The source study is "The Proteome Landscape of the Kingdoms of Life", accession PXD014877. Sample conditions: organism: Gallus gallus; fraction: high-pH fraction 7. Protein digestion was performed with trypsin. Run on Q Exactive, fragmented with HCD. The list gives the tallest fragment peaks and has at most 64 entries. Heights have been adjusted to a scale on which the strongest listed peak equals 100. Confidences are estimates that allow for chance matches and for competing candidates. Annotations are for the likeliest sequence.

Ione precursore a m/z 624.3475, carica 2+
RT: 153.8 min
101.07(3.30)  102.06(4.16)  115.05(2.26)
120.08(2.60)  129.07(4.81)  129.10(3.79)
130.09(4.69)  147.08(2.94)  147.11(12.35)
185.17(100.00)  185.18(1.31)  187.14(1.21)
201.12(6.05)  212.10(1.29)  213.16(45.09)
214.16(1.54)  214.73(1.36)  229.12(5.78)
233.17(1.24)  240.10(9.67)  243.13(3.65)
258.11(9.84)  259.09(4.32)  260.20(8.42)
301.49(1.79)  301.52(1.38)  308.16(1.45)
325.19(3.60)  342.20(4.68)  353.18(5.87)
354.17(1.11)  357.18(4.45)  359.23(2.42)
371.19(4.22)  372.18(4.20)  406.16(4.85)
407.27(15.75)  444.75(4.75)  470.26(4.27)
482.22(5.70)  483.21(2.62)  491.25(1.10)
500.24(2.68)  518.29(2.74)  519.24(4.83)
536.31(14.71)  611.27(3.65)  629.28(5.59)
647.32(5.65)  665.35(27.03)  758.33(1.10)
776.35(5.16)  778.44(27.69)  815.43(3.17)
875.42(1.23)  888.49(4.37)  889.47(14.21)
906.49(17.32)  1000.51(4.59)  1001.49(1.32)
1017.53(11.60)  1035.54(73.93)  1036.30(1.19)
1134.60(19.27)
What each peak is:
m/z 185.17: a2
m/z 1035.54: y8
m/z 213.16: b2
m/z 778.44: y6
m/z 665.35: y5
m/z 1134.60: y9
m/z 906.49: y7
m/z 407.27: y3
m/z 536.31: y4
m/z 889.47: y7-NH3
m/z 147.11: y1
m/z 1017.53: y8-H2O
m/z 258.11: internal EQ
m/z 240.10: internal EQ-H2O
m/z 260.20: y2
m/z 201.12: internal VE-CO
m/z 353.18: internal EQI-H2O
m/z 229.12: internal VE
m/z 406.16: internal EEF
m/z 444.75: y7-H2O²⁺
m/z 130.09: y1-NH3
m/z 342.20: b3
m/z 357.18: internal VEQ
m/z 888.49: y7-H2O
m/z 259.09: internal EE
m/z 470.26: b4
m/z 371.19: internal EQI
m/z 372.18: internal IEE
m/z 102.06: imm(E)
m/z 129.10: y1-H2O
m/z 243.13: internal IE
m/z 101.07: imm(Q)
m/z 518.29: y4-H2O
m/z 500.24: internal EQIE
m/z 120.08: imm(F)
m/z 354.17: internal IEE-H2O
Candidate sequences:
- IVEQIEEFLK [99%]
Modifications: none; Formula: C58H94N12O18; Theoretical neutral mass: 1246.6809 Da; Error: -0.4 ppm; Intensity explained: 87%; Cleavages seen: 9 of 9; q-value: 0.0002; Neutral mass: 1246.680 Da